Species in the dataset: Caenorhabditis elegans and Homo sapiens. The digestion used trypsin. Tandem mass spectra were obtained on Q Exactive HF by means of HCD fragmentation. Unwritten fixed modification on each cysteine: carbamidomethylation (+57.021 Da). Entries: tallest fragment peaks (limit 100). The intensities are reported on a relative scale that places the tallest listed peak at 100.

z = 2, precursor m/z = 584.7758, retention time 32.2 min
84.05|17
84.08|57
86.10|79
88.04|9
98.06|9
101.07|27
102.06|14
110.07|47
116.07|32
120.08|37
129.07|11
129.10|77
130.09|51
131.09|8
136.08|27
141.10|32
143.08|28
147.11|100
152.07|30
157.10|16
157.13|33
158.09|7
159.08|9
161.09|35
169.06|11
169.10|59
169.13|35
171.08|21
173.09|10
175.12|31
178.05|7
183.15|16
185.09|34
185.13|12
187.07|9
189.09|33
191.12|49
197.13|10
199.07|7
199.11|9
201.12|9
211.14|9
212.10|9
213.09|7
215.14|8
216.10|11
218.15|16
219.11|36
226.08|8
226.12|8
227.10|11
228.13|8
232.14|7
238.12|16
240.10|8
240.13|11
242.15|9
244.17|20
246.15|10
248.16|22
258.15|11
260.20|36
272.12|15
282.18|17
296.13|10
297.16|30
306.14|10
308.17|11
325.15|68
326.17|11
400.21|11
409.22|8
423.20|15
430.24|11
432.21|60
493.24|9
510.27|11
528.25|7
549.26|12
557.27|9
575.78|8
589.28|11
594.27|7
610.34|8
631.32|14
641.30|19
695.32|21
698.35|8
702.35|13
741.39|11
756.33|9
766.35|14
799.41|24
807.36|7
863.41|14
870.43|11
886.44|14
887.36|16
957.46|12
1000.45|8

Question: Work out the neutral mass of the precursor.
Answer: 1167.537 Da = 2 × (m/z − 1.00728).

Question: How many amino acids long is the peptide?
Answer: 11 residues in total.

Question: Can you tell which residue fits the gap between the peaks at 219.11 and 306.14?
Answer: The gap is 87.03, which matches serine (S), residue mass 87.03.

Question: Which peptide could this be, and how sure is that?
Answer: AFSPATM(+15.99)NTGR (prob. 99%)

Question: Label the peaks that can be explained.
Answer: immonium F at 120.08; y1-NH3 at 158.09; y1 at 175.12; a2 at 191.12; b2 at 219.11; y2 at 232.14; b3 at 306.14; y8-CH4SO^2 at 400.21; y8-H2O^2 at 423.20; y8^2 at 432.21; y10^2 at 549.26; b6-H2O at 557.27; y5 at 594.27; y6-CH4SO at 631.32; y6 at 695.32; y7-CH4SO at 702.35; y7 at 766.35; y8-CH4SO at 799.41; y8 at 863.41; y9-CH4SO at 886.44

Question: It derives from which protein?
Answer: Translocon Sec61/SecY plug domain-containing protein (sec-61.a, O18239, Caenorhabditis elegans), residues 195 to 205.

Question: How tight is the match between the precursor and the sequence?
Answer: The calculated m/z equals 584.7744; accordingly, the error equals +2.4 ppm.